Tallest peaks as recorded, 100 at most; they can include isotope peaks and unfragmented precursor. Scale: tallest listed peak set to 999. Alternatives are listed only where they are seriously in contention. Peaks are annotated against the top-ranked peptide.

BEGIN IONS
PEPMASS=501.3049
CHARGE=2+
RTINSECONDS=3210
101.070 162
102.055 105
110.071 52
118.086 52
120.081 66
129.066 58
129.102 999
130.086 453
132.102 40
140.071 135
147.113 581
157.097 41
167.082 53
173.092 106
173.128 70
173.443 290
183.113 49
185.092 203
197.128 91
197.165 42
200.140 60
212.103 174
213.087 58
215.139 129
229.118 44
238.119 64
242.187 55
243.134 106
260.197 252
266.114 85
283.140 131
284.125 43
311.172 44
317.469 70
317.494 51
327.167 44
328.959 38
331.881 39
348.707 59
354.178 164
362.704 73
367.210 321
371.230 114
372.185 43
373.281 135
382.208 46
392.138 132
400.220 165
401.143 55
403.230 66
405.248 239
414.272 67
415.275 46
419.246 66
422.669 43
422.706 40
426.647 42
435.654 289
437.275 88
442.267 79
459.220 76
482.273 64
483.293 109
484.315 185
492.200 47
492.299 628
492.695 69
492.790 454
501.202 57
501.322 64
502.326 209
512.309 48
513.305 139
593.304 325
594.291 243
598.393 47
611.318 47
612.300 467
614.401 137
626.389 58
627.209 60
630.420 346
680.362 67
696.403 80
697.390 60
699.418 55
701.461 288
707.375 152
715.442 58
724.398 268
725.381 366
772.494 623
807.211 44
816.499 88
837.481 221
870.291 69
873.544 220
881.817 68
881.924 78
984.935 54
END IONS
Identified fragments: 101.070 a1, 102.055 imm(E), 129.102 y1-H2O, 130.086 y1-NH3, 147.113 y1, 173.092 int TA, 200.140 int AK, 212.103 b2-H2O, 213.087 b2-NH3, 215.139 int EL-CO, 242.187 y2-H2O, 243.134 int EL, 260.197 y2, 283.140 b3-H2O, 284.125 b3-NH3, 354.178 b4-H2O, 362.704 b7-H2O²⁺, 371.230 int KEL, 372.185 b4, 373.281 y3, 400.220 int AAKE, 419.246 b8-H2O²⁺, 437.275 y8²⁺, 442.267 int AKEL, 482.273 b5-H2O, 484.315 y4-H2O, 492.299 precursor-H2O²⁺, 492.790 precursor-NH3²⁺, 611.318 b6-H2O, 612.300 b6-NH3, 630.420 y5, 701.461 y6, 724.398 b7-H2O, 725.381 b7-NH3, 772.494 y7, 837.481 b8-H2O, 873.544 y8
Candidate sequences: {"QTAAKELLK": 0.99}
Modified residues: none; Calculated monoisotopic mass: 1000.5917 Da; Precursor error: +3.5 ppm; Matched intensity: 60%; Backbone bonds with an ion: 7 of 8; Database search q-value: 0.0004; Species: Homo sapiens; Measured neutral mass: 1000.595 Da; Order taken from the database: K5-E6

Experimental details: Taxonomy: Homo sapiens. Sample preparation did not include digestion with a protease. Instrument: Orbitrap Fusion.